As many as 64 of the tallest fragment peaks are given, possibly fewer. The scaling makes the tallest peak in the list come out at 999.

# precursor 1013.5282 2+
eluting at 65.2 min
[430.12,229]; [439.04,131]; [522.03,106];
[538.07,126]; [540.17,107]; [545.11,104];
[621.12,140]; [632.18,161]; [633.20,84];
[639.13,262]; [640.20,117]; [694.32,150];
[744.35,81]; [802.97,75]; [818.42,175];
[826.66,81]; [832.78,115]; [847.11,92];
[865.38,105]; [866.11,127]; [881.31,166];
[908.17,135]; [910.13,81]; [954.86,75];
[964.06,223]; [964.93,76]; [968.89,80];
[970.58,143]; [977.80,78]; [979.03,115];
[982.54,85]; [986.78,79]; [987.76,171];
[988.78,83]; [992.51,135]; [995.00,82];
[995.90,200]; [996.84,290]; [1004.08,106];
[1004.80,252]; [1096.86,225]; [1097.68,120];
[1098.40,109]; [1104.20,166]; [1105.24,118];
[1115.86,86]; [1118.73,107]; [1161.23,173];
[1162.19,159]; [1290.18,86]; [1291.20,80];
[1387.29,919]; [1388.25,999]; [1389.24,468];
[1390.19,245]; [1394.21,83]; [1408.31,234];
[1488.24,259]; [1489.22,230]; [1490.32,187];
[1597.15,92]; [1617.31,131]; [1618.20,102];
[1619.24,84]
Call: VPVLETPEGPVFESN[Deamidated]AIAR, high, 98%
PTMs: deamidation on N15
Chemical formula: C91H144N22O30
Calculated mass: 2025.0419 Da
Bond coverage: 11 of 18
Residues whose order the peaks leave open: P2-L4, P10-V11, F12-E13, A16-R19
Peak assignments:
- y_4, 430.12
- b_5, 538.07
- y_5, 545.11
- b_6-H2O, 621.12
- y_6, 632.18
- y_6 iso1, 633.20
- b_6, 639.13
- b_6 iso1, 640.20
- y_13²⁺, 694.32
- b_8-H2O, 847.11
- b_8, 865.38
- y_8, 908.17
- y_18-H2O²⁺, 954.86
- y_18²⁺, 964.06
- prec-H2O²⁺, 1004.08
- y_10, 1104.20
- y_10 iso1, 1105.24
- y_11, 1161.23
- y_11 iso1, 1162.19
- y_12, 1290.18
- y_12 iso1, 1291.20
- y_13, 1387.29
- y_13 iso1, 1388.25
- y_14, 1488.24
- y_14 iso1, 1489.22
- y_15, 1617.31
- y_15 iso1, 1618.20

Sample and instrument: The protease here was trypsin. Fragmentation by CID. Expect fragment mass errors of up to 0.5 m/z.